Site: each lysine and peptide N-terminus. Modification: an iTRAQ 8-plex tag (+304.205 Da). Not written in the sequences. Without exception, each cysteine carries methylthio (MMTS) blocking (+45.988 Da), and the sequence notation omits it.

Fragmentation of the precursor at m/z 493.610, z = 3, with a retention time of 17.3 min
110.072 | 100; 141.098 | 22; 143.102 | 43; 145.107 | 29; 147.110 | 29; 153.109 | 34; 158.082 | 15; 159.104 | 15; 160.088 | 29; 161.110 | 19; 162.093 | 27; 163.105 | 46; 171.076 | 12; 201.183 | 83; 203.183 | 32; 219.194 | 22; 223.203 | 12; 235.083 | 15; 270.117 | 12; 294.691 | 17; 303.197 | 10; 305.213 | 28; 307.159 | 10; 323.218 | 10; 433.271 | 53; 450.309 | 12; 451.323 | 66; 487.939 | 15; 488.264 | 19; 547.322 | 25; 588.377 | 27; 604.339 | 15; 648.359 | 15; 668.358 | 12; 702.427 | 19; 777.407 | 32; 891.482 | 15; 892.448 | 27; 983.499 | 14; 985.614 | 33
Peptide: QNTENHK (0.99)
Mods: only the fixed ones
Backbone bonds with an ion: 6 of 6
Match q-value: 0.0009
Protein match: Rho GTPase-activating protein 18 (ARHGAP18, Q8N392)
Taxon: Homo sapiens
Observed mass: 1477.808 Da
Ion assignments: 110.07 (Imm-H); 294.69 (y2++); 305.21 (whole tag); 433.27 (b1+); 451.32 (y1+); 487.94 (precursor-NH3+++); 547.32 (b2+); 588.38 (y2+); 648.36 (b3+); 702.43 (y3+); 777.41 (b4+)

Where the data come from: The sample was sourced from Homo sapiens. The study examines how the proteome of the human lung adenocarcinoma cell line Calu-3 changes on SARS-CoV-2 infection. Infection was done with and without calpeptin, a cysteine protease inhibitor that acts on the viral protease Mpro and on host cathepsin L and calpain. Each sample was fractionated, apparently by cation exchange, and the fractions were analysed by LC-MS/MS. Recorded for this sample: strain: Calu-3; material: cells. Protease: trypsin. Instrument: TripleTOF 5600.